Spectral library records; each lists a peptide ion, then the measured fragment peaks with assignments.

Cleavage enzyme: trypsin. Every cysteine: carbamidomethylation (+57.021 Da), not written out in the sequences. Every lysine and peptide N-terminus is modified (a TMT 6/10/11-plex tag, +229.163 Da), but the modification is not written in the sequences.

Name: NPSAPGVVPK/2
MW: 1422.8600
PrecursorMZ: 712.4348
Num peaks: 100
111.091 2
141.100 2
145.069 2
155.080 19 int PG
156.081 2 int PG isotope
156.121 10
157.097 9 int GV
157.132 2
167.082 8
173.147 16
174.154 3
175.155 8
176.159 19
186.151 7
188.157 14
189.166 2
198.064 2
226.153 4
230.145 2
230.170 48 whole tag
248.177 3
254.151 2 int PGV
256.124 2
316.216 4 a1
325.245 2
343.209 3
344.211 35 b1
351.197 2
358.173 2
376.271 4 y1
407.263 2
410.203 2 int PSAPG
441.264 3 b2
460.748 2
472.317 3
473.325 100 y2
481.273 3
500.307 3 a3
500.374 2
509.267 6 int PSAPGV
510.283 4 b3-H2O
516.791 2
528.298 29 b3
530.302 5
540.839 7 y9^2
541.333 2
559.344 2
569.327 2
571.339 19 a4
571.392 2
572.331 2
572.392 24 y3
580.337 5
580.831 2
581.320 4 b4-H2O
598.323 2
599.309 2
599.333 59 b4
602.336 2
606.300 2
608.339 2
633.859 2
633.871 2
634.377 4
655.402 2
671.464 6 y4
674.841 2
680.418 2
696.377 4 b5
703.425 9 precursor-H2O^2
703.925 23 precursor-NH3^2
704.334 2
714.043 2
714.386 2
714.907 3
726.430 2
728.474 3 y5
753.403 10 b6
824.466 2
825.475 2
825.537 57 y6
826.479 2
852.477 22 b7
854.467 3
896.572 6 y7
923.548 3 a8
924.548 4
933.539 2 b8-H2O
951.542 36 b8
983.603 5 y8
1080.663 35 y9
1082.636 2
1158.687 2
1203.740 2
1232.690 2
1265.743 2
1266.746 10
1267.745 12
1269.737 3
1270.758 6
Conf.: 0.99

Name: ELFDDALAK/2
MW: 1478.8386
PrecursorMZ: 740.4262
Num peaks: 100
100.096 2
101.099 2
103.051 2
120.081 9 F immonium
133.083 2
138.114 3
141.050 2
141.123 3
143.107 2
155.137 2
157.133 5 int AL-CO
158.135 10
158.152 2
159.077 2
159.123 2
159.131 12
161.107 3
172.059 6
173.147 6
175.155 13
176.159 16
185.126 2 int AL
186.155 5
188.158 24
192.120 2
202.123 2
209.090 2
218.150 4
221.160 2
229.084 2
230.170 100 whole tag
231.058 3 int DD
231.109 2
248.181 2
274.141 2
330.266 2
331.204 2
331.217 9 a1
340.190 3
359.211 25 b1
376.276 27 y1
444.301 5 a2
446.309 4
447.311 38 y2
457.293 2
472.295 34 b2
494.256 2
525.995 2
560.394 8 y3
578.262 3
591.375 3
617.252 2
619.361 28 b3
631.431 66 y4
636.398 2
662.855 2
663.415 4
676.272 2
717.419 3
717.918 4
718.497 2
723.801 2
728.445 5 y5-H2O
731.417 17 precursor-H2O^2
733.997 2
734.027 2
734.390 48 b4
742.454 3
742.874 3
743.122 2
744.353 3
744.834 2
745.332 2
746.457 43 y5
752.398 3
763.321 2
777.434 2
844.462 3 y6-NH3
849.416 70 b5
861.485 21 y6
861.602 2
892.447 4
920.454 24 b6
965.506 2
1005.534 3
1008.552 26 y7
1033.539 17 b7
1104.573 8 b8
1106.602 2
1121.642 17 y8
1121.672 2
1122.606 13
1250.720 2
1251.679 4
1304.696 4
1321.710 13
1321.748 2
1322.720 27
1324.723 21
1326.711 2
Conf.: 0.99

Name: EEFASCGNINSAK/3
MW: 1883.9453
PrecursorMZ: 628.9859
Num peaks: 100
100.020 15
105.066 11
120.080 17 F immonium
121.081 13
133.039 18
139.086 16
140.098 11
141.102 16
142.106 26
156.085 13
157.060 13
171.111 21
172.072 14
175.120 34
183.112 15
189.164 15
200.137 20
210.125 14
230.167 48
248.176 12
257.072 16
287.078 12
358.194 11
359.209 16 b1
360.213 28
376.270 31 y1
376.282 12
399.195 14 int GNIN
400.160 14
406.213 18
407.263 11
445.150 13
445.180 15
447.312 52 y2
450.210 16
457.303 12
460.253 14 a2
460.719 32
466.219 12
486.685 16
488.254 14 b2
489.309 14
500.204 13
509.619 21
523.267 19
527.135 12
530.255 22
534.339 21 y3
535.345 22
536.773 21
539.367 16
543.298 15
544.737 13
567.646 16
568.733 13
568.808 13
579.008 12
587.252 13
595.819 24
596.813 16
615.040 12
617.636 17
619.767 11
620.349 15
631.385 15
635.320 34 b3
641.419 13
648.386 100 y4
661.353 12
662.302 14
662.367 16
666.401 13
668.300 11
676.387 12
677.803 14
678.358 11
706.359 49 b4
742.295 11
742.432 12
755.444 19
761.472 29 y5
775.371 17
775.385 14 b5-H2O
775.477 11
793.390 40 b5
794.366 13
839.464 12
841.456 22
854.495 11
875.022 11
889.397 12
920.439 13
925.416 14
953.413 16 b6
980.398 13
1010.443 39 b7
1011.433 13
1124.468 23
1124.494 33 b8
1125.479 28
Conf.: 0.99

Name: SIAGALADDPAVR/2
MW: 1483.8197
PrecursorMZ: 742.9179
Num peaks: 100
100.111 3
114.102 3
115.019 4
115.088 7
116.125 3
124.050 3
124.109 3
139.084 5
141.100 5 int PA-CO
142.098 15
143.099 3
143.116 3
155.127 5
158.094 5 y1-NH3
159.094 5
160.080 4
169.095 8 int PA
169.132 3
170.042 4
175.119 50 y1
175.157 3
176.159 7
183.110 3
189.160 3
220.103 3
230.172 22
311.203 3
329.240 3
344.211 3
346.201 3
354.174 3
371.243 6
398.168 3
402.284 3 a2
425.249 9 y4-NH3
430.285 4 b2
431.292 4
442.259 3
442.275 100 y4
442.322 3
442.398 3
501.318 7 b3
502.330 11
503.342 3
504.337 3
505.769 4
513.272 3
514.348 2
536.762 5
557.300 16 y5
558.311 3
558.338 5 b4
560.288 5
570.800 3
572.320 3
578.306 6
601.384 5 a5
629.379 8 b5
641.419 3
658.293 3
663.342 3
685.860 3
702.866 5
710.305 3
710.372 8
710.870 11
711.415 3
711.848 3
712.398 6
712.429 5
712.884 3
729.410 3
734.390 3 precursor-NH3^2
736.358 4
737.399 3
744.866 7
788.439 5
788.477 3
813.497 6 b7
876.478 3
918.413 4
928.529 21 b8
945.555 3
971.564 4
984.524 7 y10
985.504 4
1025.529 3 b9-H2O
1031.494 3
1043.555 45 b9
1044.533 5
1044.592 3
1046.550 3
1055.548 9 y11
1056.534 4
1255.658 3
1256.663 3
1256.694 3
1270.668 3
1328.705 4
1329.686 3
Conf.: 0.99

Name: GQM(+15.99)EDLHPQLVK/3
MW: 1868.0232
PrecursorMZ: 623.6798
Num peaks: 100
110.071 100 H immonium
112.086 3
115.085 17
124.074 2
141.104 2
143.118 4
156.120 5
157.107 3
158.092 3
159.133 6
166.061 10
171.075 2
173.148 5
175.118 16
176.157 5
188.159 10
190.133 2
196.143 3
197.128 4
198.123 9 int PQ-CO
214.154 4
223.153 4 int LH-CO
226.117 14 int PQ
230.170 26 whole tag
235.119 5 int HP
248.180 3
251.149 3 int LH
273.174 11
340.210 3
373.218 3
376.274 15 y1
398.758 9 y5-NH3^2
407.272 20 y5^2
415.250 4 b2
474.333 3
475.341 23 y2
490.317 6
496.753 4
514.750 7
515.258 6
528.750 8 b7^2
532.343 9 y7^2
561.353 4
569.659 3
573.673 2
574.005 5
574.665 6
578.664 3
579.338 4
588.425 38 y3
595.810 2
602.346 43 precursor-CH4SO^3
605.304 3
609.308 3
609.703 5
617.675 3 precursor-H2O^3
618.674 3
619.011 4
625.327 4
641.306 7 b9^2
660.423 3
665.849 4
670.370 2
682.888 3
684.348 3
686.360 4
699.460 8 y4-NH3
716.485 13 y4
742.355 37 b5-CH4SO
749.950 5
770.447 30
775.448 3
799.453 2
806.353 31 b5
812.526 3
813.537 82 y5
814.492 5
821.466 3
821.485 7
823.952 3
824.954 3
825.456 6
825.969 2
827.439 4
848.486 2
850.479 2
855.436 20 b6-CH4SO
855.949 5
856.995 12
857.492 25
857.960 6
859.487 3
865.475 3
891.434 3
919.437 33 b6
921.445 8
964.503 4
992.496 15 b7-CH4SO
1028.503 4 a7
1056.496 11 b7
Conf.: 0.99